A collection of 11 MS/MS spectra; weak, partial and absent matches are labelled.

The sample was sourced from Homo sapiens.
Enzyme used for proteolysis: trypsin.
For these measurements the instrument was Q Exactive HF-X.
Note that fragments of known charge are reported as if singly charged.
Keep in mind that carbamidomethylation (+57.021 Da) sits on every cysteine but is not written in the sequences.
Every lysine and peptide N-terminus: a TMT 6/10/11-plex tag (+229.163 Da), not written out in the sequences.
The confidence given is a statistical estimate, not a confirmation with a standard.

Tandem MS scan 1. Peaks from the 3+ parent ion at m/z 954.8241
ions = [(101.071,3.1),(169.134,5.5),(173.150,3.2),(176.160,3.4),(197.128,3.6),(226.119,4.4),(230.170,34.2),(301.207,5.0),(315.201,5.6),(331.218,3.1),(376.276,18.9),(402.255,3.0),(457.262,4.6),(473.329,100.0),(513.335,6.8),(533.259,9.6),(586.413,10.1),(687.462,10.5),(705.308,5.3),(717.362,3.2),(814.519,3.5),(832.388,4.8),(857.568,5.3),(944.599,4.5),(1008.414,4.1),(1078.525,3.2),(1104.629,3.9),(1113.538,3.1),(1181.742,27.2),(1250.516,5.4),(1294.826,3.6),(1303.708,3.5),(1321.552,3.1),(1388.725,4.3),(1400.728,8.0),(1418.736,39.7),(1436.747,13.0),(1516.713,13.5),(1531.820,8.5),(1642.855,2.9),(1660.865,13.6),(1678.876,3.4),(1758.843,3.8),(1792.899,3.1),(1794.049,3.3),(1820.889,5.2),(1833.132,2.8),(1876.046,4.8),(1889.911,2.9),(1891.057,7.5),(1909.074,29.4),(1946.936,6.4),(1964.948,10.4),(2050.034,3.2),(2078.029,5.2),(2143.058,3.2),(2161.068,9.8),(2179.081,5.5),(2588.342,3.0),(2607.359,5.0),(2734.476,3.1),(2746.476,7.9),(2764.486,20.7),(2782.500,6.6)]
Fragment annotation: 230.170 is tag ion; 301.207 is b1; 376.276 is y1; 457.262 is b3-H3PO4; 473.329 is y2; 586.413 is y3; 687.462 is y4; 814.519 is b4-H3PO4; 857.568 is y6; 944.599 is y7; 1104.629 is y8; 1303.708 is b8-H3PO4; 1418.736 is b9-H3PO4; 1516.713 is b9; 1531.820 is b10-H3PO4; 1660.865 is b11-H3PO4; 1758.843 is b11; 1820.889 is b12-H3PO4; 1964.948 is b14-H3PO4; 2078.029 is b15-H3PO4; 2179.081 is b16-H3PO4
Best match: ASS(+79.97)KICSEDIECSGLTIPK
Reliability: 0.50
Lower-ranked matches: AS(+79.97)SKICSEDIECSGLTIPK (0.25); ASSKICS(+79.97)EDIECSGLTIPK (0.20)
Positional isomers that this scan does not fully resolve.

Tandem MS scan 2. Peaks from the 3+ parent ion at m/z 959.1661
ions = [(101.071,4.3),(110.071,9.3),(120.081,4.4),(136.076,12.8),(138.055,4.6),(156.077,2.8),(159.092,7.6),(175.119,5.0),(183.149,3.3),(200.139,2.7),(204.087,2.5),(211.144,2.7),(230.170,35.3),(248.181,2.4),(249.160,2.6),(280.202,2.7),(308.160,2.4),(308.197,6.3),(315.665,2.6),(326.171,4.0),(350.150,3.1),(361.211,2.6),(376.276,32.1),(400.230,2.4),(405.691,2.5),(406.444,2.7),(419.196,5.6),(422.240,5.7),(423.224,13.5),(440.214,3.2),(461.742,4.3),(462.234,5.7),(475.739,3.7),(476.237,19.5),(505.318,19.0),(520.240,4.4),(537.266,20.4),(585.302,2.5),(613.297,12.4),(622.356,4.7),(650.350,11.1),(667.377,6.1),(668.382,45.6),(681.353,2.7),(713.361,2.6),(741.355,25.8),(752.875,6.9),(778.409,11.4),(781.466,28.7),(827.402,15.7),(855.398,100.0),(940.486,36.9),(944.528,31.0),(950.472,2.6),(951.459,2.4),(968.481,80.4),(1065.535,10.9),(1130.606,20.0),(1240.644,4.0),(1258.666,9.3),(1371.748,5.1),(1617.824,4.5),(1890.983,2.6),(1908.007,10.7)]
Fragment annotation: 101.071 is immonium Q; 110.071 is immonium H; 136.076 is immonium Y; 159.092 is immonium W; 183.149 is int(IP-CO); 211.144 is int(IP); 230.170 is tag ion; 308.197 is int(IPP); 350.150 is int(WY); 361.211 is b1; 376.276 is y1; 419.196 is b5-H2O++; 422.240 is int(NIPP); 440.214 is int(YIY); 475.739 is b6-H2O++; 476.237 is b2; 505.318 is y2; 537.266 is int(PPLNN(+0.98)); 585.302 is a3; 613.297 is b3; 650.350 is int(PPLNN(+0.98)L); 668.382 is y3; 681.353 is int(PLNN(+0.98)LQ); 713.361 is a4; 741.355 is b4; 752.875 is b11++; 781.466 is y4; 827.402 is a5; 855.398 is b5; 940.486 is a6; 944.528 is y5; 950.472 is b6-H2O; 951.459 is b6-NH3; 968.481 is b6; 1065.535 is b7; 1130.606 is y6; 1240.644 is y7-H2O; 1258.666 is y7; 1371.748 is y8; 1617.824 is b12; 1890.983 is y13-NH3; 1908.007 is y13
Best match: MDHQNIPPLNN(+0.98)LQWYIYEK
Reliability: 0.50
Lower-ranked matches: MDHQNIPPLN(+0.98)NLQWYIYEK (0.45)
Positional isomers that this scan does not fully resolve.

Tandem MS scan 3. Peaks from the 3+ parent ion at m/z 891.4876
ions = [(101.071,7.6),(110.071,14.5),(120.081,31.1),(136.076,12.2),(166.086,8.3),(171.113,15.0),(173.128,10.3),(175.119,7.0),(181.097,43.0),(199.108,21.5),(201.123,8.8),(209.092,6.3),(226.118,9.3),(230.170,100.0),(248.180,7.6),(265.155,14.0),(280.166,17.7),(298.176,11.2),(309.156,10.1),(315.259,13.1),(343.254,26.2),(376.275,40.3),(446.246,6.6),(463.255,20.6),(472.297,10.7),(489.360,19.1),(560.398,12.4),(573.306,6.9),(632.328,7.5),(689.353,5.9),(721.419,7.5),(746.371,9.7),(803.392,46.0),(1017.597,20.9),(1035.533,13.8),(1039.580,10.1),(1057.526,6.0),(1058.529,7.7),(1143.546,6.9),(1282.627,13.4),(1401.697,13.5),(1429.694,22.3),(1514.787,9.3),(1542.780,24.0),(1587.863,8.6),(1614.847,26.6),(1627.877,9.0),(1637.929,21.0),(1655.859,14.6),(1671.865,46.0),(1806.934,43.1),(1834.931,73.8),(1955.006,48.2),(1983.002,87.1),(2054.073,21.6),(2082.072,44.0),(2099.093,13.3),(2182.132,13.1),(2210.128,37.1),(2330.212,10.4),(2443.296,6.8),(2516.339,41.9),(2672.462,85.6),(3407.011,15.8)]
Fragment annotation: -
Best match: none found

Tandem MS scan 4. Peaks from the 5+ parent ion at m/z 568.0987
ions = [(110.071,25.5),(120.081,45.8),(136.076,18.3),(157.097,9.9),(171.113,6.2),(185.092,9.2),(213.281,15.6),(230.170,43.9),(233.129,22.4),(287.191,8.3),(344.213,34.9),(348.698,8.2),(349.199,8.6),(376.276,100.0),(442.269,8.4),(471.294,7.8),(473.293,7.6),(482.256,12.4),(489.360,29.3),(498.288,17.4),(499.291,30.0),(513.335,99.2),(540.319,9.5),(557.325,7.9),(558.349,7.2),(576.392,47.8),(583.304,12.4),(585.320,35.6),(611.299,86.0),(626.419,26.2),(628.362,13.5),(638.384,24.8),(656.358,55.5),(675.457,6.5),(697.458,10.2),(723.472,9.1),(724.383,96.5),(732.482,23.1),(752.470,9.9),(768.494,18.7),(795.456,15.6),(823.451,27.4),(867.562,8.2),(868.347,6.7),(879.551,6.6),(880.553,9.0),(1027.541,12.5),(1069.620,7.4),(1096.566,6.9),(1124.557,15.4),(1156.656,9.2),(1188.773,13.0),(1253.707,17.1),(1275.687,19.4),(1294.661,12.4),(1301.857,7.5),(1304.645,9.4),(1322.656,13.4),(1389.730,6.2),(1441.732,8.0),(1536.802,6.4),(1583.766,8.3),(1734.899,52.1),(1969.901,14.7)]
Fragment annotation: -
Best match: no peptide assigned

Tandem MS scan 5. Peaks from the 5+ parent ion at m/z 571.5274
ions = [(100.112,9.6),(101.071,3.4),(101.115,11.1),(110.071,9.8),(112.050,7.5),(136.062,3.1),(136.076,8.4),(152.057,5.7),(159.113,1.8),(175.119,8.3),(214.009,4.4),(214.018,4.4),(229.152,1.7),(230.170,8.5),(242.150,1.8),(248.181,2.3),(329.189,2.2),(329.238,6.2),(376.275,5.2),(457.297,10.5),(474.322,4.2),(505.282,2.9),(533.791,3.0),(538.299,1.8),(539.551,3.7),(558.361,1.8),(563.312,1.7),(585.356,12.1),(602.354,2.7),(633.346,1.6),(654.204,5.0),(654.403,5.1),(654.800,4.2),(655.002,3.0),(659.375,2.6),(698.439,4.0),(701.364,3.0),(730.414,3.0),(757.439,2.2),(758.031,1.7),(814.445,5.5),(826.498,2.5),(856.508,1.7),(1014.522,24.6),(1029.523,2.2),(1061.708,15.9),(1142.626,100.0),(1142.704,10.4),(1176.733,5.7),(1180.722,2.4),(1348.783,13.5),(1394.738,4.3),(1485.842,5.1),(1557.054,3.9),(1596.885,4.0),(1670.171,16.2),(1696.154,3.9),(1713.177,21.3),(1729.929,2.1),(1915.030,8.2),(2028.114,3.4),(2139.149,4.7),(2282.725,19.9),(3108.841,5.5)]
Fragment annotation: 101.071 is immonium Q; 110.071 is immonium H; 230.170 is tag ion; 329.238 is b1; 376.275 is y1; 457.297 is b2; 585.356 is b3; 698.439 is b4; 826.498 is b5; 1061.708 is y5; 1176.733 is y6; 1348.783 is y8; 1485.842 is y9; 1596.885 is y10-NH3; 1915.030 is y13; 2028.114 is y14; 2139.149 is y15-NH3
Best match: VQQLQISVDQHGDN(+0.98)LKNTK
Reliability: 0.95

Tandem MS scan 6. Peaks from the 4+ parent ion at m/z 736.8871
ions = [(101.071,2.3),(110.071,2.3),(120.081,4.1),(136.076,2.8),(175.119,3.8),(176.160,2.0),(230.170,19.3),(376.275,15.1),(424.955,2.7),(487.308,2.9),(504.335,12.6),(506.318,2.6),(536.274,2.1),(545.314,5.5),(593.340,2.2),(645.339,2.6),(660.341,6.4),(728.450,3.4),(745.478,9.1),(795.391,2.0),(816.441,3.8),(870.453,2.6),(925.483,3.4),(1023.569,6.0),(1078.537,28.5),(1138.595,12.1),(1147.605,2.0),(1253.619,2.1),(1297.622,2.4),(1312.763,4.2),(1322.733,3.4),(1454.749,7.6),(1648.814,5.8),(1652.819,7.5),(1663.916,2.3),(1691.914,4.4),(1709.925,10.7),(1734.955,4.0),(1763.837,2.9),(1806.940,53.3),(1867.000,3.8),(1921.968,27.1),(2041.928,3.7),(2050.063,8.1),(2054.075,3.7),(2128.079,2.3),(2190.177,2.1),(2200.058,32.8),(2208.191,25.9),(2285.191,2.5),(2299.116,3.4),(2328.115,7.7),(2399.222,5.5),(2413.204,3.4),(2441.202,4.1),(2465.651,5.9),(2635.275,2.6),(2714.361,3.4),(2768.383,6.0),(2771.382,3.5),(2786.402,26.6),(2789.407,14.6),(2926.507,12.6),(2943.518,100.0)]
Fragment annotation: 101.071 is immonium Q; 120.081 is immonium F; 136.076 is immonium Y; 230.170 is tag ion; 376.275 is y1; 487.308 is y2-NH3; 504.335 is y2; 545.314 is b3; 660.341 is b4; 728.450 is y4-NH3; 745.478 is y4; 816.441 is b5; 925.483 is y11-NH3++; 1023.569 is y6; 1078.537 is b7; 1138.595 is y7; 1253.619 is y8; 1663.916 is a10; 1691.914 is b10; 1806.940 is b11; 1867.000 is y11; 1921.968 is b12; 2200.058 is b14; 2285.191 is y14; 2328.115 is b15; 2413.204 is a16; 2441.202 is b16
Best match: SVEDRFDQQKN(+0.98)DYDQLQK
Reliability: 0.98

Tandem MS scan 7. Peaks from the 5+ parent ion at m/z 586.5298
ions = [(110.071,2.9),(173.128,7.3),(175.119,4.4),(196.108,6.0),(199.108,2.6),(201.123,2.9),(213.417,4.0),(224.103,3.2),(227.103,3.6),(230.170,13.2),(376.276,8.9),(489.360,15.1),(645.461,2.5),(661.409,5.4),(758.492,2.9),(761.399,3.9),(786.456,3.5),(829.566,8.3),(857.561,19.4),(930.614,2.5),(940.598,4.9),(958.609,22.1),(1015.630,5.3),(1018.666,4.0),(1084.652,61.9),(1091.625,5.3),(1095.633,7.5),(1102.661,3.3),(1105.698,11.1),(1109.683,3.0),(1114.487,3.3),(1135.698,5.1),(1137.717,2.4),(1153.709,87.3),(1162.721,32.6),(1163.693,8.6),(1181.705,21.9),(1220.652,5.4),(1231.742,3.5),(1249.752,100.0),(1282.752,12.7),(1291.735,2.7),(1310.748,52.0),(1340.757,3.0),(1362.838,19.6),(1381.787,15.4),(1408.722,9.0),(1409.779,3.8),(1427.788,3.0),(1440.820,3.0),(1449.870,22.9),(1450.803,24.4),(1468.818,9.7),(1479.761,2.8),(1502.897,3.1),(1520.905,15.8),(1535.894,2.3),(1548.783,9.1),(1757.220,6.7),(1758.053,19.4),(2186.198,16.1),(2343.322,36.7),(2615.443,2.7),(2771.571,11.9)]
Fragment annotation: 173.128 is int(VT-CO); 199.108 is int(PE-CO); 201.123 is int(VT); 227.103 is int(PE); 230.170 is tag ion; 376.276 is y1; 489.360 is y2; 661.409 is y4; 758.492 is b4; 829.566 is a5; 857.561 is b5; 930.614 is a6; 940.598 is b6-H2O; 958.609 is b6; 1015.630 is b7; 1018.666 is y5; 1084.652 is b8-H3PO4; 1105.698 is y6; 1162.721 is y7; 1181.705 is b9-H3PO4; 1231.742 is y8-H2O; 1249.752 is y8; 1310.748 is b10-H3PO4; 1362.838 is y9; 1381.787 is b11-H3PO4; 1408.722 is b10; 1449.870 is y10; 1468.818 is b12-H3PO4; 1479.761 is b11; 1502.897 is y11-H2O; 1520.905 is y11; 1548.783 is b12-H2O
Best match: GKGGVTGS(+79.97)PEASISGSKGDLK
Reliability: 0.90

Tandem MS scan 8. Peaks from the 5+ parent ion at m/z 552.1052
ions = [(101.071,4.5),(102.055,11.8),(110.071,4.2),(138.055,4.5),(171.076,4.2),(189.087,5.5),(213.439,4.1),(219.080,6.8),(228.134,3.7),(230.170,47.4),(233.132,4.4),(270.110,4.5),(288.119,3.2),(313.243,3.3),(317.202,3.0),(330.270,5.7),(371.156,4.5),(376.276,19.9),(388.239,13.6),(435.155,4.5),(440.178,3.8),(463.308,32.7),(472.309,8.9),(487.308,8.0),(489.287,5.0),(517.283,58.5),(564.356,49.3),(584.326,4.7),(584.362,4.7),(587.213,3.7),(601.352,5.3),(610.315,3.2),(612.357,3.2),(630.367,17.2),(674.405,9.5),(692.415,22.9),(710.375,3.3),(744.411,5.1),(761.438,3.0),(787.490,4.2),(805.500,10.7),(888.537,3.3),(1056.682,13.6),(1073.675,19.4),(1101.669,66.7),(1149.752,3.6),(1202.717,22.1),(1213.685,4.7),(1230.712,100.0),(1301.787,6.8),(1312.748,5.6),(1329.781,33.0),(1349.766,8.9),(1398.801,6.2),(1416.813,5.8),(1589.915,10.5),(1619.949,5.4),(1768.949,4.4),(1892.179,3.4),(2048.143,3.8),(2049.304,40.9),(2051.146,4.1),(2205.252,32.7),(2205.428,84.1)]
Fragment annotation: 101.071 is immonium Q; 102.055 is immonium E; 171.076 is int(ST-H2O); 189.087 is int(ST); 219.080 is int(AM(+15.99)); 228.134 is int(LN); 230.170 is tag ion; 270.110 is int(N(+0.98)TA-H2O); 288.119 is int(N(+0.98)TA); 317.202 is b1; 376.276 is y1; 388.239 is b2; 435.155 is int(N(+0.98)TAM(+15.99)); 463.308 is y2; 472.309 is int(NK); 487.308 is int(KE); 489.287 is a3; 517.283 is b3; 564.356 is y3; 601.352 is int(NKE); 612.357 is b4-H2O; 630.367 is b4; 674.405 is y4-H2O; 692.415 is y4; 744.411 is b5; 787.490 is y5-H2O; 805.500 is y5; 888.537 is y6-CH4SO; 1073.675 is a6; 1101.669 is b6; 1202.717 is a7; 1213.685 is b7-NH3; 1230.712 is b7; 1301.787 is a8; 1312.748 is b8-NH3; 1329.781 is b8; 1398.801 is b9-H2O; 1416.813 is b9
Best match: SAELNKEVSTN(+0.98)TAM(+15.99)IQTSK
Reliability: 0.90

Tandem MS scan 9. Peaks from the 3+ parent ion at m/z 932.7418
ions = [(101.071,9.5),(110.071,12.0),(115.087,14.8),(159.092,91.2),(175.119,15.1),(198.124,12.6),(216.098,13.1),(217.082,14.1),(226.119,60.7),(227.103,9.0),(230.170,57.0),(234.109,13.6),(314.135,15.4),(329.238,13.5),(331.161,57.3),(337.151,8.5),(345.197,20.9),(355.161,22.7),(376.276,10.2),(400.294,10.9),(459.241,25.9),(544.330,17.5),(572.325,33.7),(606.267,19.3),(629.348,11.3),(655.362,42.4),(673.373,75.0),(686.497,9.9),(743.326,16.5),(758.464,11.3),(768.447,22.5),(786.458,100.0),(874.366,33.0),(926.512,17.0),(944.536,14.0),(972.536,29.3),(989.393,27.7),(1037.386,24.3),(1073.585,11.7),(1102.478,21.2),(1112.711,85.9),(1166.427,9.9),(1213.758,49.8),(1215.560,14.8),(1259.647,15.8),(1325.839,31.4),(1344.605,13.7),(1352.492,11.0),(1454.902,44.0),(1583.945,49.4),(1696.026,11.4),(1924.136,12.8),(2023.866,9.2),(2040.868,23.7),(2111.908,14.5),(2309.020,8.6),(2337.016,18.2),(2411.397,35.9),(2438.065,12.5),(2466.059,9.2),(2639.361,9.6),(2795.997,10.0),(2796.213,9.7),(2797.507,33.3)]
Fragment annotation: 101.071 is immonium Q; 159.092 is immonium W; 198.124 is int(PQ-CO); 216.098 is y2-H2O; 217.082 is y2-NH3; 226.119 is int(PQ); 227.103 is int(EP); 230.170 is tag ion; 234.109 is y2; 314.135 is y3-NH3; 331.161 is y3; 337.151 is int(PQE-H2O); 345.197 is b1; 355.161 is int(PQE); 459.241 is b2; 544.330 is a3; 572.325 is b3; 655.362 is b4-H2O; 673.373 is b4; 758.464 is a5; 768.447 is b5-H2O; 786.458 is b5; 944.536 is a6; 972.536 is b6; 1037.386 is y10; 1073.585 is b7; 1166.427 is y11; 1259.647 is b9; 1352.492 is y13; 2040.868 is b17; 2111.908 is b18; 2309.020 is a20; 2337.016 is b20; 2438.065 is a21; 2466.059 is b21; 2796.213 is prec
Best match: DNLTLWTADNAGEEGGEAPQEPQS, carrying a calcium ion in place of two protons (+37.947 Da) at an undetermined site
Reliability: 0.90

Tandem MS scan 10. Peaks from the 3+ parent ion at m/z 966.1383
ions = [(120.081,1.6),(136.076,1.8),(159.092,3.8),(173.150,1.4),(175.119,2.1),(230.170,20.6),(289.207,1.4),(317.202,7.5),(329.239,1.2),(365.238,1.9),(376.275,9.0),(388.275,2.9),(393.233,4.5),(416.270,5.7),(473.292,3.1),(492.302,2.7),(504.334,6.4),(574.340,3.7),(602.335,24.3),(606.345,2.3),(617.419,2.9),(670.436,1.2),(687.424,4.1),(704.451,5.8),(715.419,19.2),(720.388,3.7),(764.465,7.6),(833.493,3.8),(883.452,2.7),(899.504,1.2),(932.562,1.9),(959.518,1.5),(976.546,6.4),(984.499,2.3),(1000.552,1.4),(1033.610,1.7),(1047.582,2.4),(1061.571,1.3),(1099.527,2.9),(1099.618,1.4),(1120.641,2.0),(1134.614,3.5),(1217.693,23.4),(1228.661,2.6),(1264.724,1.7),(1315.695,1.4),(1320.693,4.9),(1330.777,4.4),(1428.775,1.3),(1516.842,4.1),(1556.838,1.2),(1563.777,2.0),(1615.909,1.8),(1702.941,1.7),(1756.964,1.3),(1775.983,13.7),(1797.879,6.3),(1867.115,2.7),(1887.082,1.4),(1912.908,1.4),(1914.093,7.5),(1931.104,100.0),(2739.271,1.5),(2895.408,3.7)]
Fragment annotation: 120.081 is immonium F; 136.076 is immonium Y; 159.092 is immonium W; 175.119 is y1; 230.170 is tag ion; 365.238 is a1; 393.233 is b1; 492.302 is b2; 606.345 is b3; 720.388 is b4; 764.465 is y4; 883.452 is b5; 959.518 is y6-NH3; 976.546 is y6; 984.499 is b6; 1047.582 is y7; 1099.527 is b7; 1134.614 is y8; 1320.693 is y9; 1563.777 is y12; 1797.879 is y14; 1912.908 is y15
Best match: YVNNYTN(+0.98)SFGGEWSAPDTMKR
Reliability: 0.99

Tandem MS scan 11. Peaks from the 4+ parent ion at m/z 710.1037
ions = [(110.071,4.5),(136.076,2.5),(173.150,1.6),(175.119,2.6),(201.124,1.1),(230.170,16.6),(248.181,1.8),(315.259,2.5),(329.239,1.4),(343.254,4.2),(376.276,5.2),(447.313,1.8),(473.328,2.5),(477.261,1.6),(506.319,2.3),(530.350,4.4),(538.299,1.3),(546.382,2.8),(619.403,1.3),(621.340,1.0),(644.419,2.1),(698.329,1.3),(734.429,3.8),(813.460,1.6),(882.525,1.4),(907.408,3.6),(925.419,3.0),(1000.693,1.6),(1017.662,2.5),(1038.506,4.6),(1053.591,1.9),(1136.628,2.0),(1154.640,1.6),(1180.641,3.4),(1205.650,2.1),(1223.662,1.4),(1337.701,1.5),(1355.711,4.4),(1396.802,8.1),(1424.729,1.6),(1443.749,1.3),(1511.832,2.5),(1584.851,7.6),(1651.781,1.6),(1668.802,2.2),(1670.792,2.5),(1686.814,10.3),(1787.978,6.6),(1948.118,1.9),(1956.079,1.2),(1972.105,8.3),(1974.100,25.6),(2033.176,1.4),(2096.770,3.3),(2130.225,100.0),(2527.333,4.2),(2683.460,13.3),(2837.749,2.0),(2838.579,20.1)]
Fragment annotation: 110.071 is immonium H; 136.076 is immonium Y; 175.119 is y1; 230.170 is tag ion; 315.259 is a1; 343.254 is b1; 538.299 is y4; 621.340 is b10++; 644.419 is b4; 698.329 is y5; 882.525 is b6; 907.408 is y8-H2O; 925.419 is y8; 1038.506 is y9; 1053.591 is b8; 1136.628 is b9-H2O; 1154.640 is b9; 1223.662 is b10-H2O; 1337.701 is b11-H2O; 1355.711 is b11; 1424.729 is b12-H2O; 1668.802 is b14-H2O; 1686.814 is b14
Best match: LLTSHTGNTSNSEDILSS(-18.01)ACYTVR
Reliability: 0.45
Lower-ranked matches: LLTSHTGNTSNSEDILS(-18.01)SACYTVR (0.45)
Positional isomers that this scan does not fully resolve.